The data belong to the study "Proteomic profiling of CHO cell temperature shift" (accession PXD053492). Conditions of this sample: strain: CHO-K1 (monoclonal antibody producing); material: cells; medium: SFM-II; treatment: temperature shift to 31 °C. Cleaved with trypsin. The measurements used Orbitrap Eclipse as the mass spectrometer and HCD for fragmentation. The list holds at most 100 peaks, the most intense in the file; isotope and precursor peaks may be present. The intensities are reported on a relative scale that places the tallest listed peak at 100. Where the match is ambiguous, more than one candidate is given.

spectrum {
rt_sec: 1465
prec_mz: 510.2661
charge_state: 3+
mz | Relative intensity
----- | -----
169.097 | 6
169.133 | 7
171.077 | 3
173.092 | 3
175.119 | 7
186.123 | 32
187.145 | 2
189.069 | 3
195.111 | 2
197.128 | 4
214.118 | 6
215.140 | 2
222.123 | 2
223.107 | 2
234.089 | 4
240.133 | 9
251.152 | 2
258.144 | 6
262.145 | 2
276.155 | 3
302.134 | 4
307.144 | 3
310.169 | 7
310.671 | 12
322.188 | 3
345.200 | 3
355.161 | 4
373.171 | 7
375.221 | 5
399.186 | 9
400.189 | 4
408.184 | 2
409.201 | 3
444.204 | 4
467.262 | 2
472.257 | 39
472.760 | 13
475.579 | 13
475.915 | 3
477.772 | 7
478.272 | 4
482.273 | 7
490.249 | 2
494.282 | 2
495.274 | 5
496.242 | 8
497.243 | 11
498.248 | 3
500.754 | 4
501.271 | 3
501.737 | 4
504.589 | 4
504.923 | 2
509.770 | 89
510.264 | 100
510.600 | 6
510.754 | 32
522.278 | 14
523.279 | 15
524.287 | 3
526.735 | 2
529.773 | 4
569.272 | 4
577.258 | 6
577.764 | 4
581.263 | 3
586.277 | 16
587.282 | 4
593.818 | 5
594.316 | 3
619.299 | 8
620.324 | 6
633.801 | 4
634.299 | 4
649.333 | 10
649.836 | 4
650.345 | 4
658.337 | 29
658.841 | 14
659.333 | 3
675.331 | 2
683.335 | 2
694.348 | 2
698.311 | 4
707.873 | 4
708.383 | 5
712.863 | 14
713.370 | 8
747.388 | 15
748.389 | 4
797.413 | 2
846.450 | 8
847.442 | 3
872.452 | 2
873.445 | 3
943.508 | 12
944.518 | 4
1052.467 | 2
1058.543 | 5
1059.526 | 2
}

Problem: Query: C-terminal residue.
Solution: Lysine, i.e. K.

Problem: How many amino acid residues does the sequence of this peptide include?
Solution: Residue count: 13.

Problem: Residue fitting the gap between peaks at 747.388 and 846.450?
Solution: The residue matching the gap of 99.062 is valine (V), residue mass 99.068.

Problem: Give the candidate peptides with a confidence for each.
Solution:
  NVEKDPVKEDVEK, 0.99

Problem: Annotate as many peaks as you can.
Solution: 169.133 int. PV-CO, 186.123 a2, 197.128 int. PV, 214.118 b2, 258.144 y2-H2O, 276.155 y2, 355.161 int. EKD-H2O, 373.171 int. EKD, 375.221 y3, 472.257 y8^2, 472.760 y8^2+i, 490.249 y4, 504.589 prec-NH3^3, 504.923 prec-NH3^3+i, 510.264 prec^3, 510.600 prec^3+i, 529.773 y9^2, 569.272 b10-NH3^2, 586.277 b5, 587.282 b5+i, 593.818 y10^2, 594.316 y10^2+i, 619.299 y5, 649.333 y11-H2O^2, 649.836 y11-H2O^2+i, 658.337 y11^2, 658.841 y11^2+i, 683.335 b6, 707.873 y12^2, 747.388 y6, 748.389 y6+i, 846.450 y7, 943.508 y8, 944.518 y8+i, 1058.543 y9